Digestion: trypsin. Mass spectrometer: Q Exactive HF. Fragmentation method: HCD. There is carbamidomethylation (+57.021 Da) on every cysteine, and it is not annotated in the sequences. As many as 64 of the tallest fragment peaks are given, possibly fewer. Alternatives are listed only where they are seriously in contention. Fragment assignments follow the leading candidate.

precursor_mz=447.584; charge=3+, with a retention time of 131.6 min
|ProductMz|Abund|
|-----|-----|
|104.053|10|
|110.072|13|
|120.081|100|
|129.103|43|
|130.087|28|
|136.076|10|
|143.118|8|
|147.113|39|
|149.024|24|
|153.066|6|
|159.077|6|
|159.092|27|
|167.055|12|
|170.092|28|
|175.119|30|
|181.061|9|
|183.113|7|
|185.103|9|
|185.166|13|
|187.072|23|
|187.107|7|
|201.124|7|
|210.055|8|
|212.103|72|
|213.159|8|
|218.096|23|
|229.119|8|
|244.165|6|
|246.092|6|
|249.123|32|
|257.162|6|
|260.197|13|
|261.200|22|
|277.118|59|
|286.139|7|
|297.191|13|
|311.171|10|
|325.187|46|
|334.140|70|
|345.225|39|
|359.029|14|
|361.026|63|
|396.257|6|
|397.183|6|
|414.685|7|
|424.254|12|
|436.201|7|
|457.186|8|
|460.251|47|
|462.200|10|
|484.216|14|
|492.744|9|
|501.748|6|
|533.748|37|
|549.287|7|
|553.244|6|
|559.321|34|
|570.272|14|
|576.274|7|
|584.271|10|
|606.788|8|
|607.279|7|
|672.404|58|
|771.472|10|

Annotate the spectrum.
672.404 (y6) | 460.251 (y4) | 325.187 (int. PNI) | 345.225 (y3) | 559.321 (y5) | 175.119 (y1) | 218.096 (a2) | 570.272 (b5) | 424.254 (int. PNIV) | 104.053 (imm. M) | 771.472 (y7) | 457.186 (b4) | 286.139 (int. VDA) | 257.162 (y2-17) | 246.092 (b2) | 553.244 (b5-17)

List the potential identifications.
NMPNIVLVDAVR 99%